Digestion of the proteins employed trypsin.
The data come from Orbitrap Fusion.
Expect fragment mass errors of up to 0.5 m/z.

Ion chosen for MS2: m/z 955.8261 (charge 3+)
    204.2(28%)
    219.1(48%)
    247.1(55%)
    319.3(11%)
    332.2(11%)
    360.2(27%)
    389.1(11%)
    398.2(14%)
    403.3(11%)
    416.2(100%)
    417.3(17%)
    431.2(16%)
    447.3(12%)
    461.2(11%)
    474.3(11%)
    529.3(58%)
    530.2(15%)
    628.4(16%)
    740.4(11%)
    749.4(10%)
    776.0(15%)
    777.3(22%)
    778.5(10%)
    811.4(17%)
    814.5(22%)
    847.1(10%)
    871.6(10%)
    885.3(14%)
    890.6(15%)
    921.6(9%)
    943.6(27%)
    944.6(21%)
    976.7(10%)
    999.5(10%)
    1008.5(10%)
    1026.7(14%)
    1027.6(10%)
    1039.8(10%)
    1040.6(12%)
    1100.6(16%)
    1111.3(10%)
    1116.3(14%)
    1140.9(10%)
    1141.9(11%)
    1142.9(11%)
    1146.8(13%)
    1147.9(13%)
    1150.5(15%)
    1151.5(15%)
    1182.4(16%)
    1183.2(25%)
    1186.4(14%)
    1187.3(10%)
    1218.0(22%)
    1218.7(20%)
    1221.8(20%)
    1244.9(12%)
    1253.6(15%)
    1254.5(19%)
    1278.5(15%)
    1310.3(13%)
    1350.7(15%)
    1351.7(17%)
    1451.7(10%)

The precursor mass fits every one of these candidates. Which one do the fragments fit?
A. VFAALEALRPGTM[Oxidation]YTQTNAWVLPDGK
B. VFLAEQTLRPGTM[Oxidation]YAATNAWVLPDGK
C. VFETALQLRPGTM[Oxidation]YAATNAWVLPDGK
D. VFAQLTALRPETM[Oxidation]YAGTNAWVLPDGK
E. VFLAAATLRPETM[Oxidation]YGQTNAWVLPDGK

E (VFLAAATLRPETM[Oxidation]YGQTNAWVLPDGK). Ion types: b and y; matched: 14 for A, 18 for B, 14 for C, 12 for D and 21 for E.

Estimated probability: 0.99
What each peak is: 204.2 [y(2)] | 219.1 [a(2)] | 247.1 [b(2)] | 319.3 [y(3)] | 332.2 [a(3)] | 360.2 [b(3)] | 398.2 [y(4)-H2O] | 403.3 [a(4)] | 416.2 [y(4)] | 417.3 [y(4) isotope] | 431.2 [b(4)] | 474.3 [a(5)] | 529.3 [y(5)] | 530.2 [y(5) isotope] | 628.4 [y(6)] | 814.5 [y(7)] | 943.6 [b(9)] | 944.6 [b(9) isotope] | 999.5 [y(9)] | 1026.7 [b(19)++] | 1040.6 [b(10)] | 1100.6 [y(10)] | 1218.0 [y(22)++] | 1253.6 [y(23)++] | 1310.3 [y(24)++]